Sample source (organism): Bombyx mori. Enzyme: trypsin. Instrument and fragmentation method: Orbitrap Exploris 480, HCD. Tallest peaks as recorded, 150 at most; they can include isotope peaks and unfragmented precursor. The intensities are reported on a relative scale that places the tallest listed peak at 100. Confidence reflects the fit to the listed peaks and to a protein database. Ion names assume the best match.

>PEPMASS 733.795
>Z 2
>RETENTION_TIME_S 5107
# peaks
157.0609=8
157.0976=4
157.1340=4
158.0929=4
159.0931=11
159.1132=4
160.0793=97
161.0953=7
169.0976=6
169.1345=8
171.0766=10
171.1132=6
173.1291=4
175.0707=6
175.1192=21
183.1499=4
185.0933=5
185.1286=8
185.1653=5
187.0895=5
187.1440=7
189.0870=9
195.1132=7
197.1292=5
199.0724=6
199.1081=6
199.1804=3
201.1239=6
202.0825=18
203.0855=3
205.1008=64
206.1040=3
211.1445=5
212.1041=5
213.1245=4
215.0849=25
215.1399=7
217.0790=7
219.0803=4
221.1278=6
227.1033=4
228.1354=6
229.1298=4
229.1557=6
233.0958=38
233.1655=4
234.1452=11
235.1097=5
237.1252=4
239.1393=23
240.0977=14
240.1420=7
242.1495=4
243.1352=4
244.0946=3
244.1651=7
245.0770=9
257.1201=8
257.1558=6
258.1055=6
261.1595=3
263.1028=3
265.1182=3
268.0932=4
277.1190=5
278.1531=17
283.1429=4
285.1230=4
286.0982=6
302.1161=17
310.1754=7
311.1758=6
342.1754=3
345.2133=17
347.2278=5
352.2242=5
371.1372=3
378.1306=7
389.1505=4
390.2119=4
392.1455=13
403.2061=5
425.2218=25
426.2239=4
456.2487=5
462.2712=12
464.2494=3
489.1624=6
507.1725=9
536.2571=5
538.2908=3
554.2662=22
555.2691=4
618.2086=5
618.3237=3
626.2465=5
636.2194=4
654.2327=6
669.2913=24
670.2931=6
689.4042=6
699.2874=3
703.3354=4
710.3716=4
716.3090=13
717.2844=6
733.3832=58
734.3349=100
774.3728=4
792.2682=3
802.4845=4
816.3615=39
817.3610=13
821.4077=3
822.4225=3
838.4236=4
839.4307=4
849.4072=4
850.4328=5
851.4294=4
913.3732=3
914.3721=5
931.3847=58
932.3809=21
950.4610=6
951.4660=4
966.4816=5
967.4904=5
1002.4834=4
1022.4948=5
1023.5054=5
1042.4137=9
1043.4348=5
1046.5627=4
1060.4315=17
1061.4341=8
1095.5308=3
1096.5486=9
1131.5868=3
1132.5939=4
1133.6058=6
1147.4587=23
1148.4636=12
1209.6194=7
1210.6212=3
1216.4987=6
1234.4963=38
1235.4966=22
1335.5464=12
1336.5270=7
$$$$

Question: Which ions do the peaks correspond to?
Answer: 157.0609 (int(SS-H2O)), 171.0766 (int(TS-H2O)), 175.0707 (int(SS)), 189.0870 (int(TS)), 205.1008 (a2), 206.1040 (a2 iso1), 215.0849 (b2-H2O), 233.0958 (b2), 235.1097 (int(N[+0.9840]F-CO)), 245.0770 (int(EN[+0.9840])), 263.1028 (int(N[+0.9840]F)), 277.1190 (int(EF)), 278.1531 (y2), 302.1161 (b3-H2O), 378.1306 (int(N[+0.9840]FD)), 389.1505 (b4-H2O), 392.1455 (int(EN[+0.9840]F)), 425.2218 (y3), 426.2239 (y3 iso1), 507.1725 (int(EN[+0.9840]FD)), 536.2571 (y4-H2O), 554.2662 (y4), 555.2691 (y4 iso1), 669.2913 (y5), 670.2931 (y5 iso1), 816.3615 (y6), 817.3610 (y6 iso1), 913.3732 (y7-H2O), 931.3847 (y7), 932.3809 (y7 iso1), 1042.4137 (y8-H2O), 1060.4315 (y8), 1061.4341 (y8 iso1), 1147.4587 (y9), 1148.4636 (y9 iso1), 1234.4963 (y10), 1235.4966 (y10 iso1), 1335.5464 (y11)

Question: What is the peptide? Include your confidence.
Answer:
* MTSSEN[+0.9840]FDEFMK, probability 0.99

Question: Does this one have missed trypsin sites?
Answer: No.

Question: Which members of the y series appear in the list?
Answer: y2, y3, y4, y5, y6, y7, y8, y9, y10 and y11.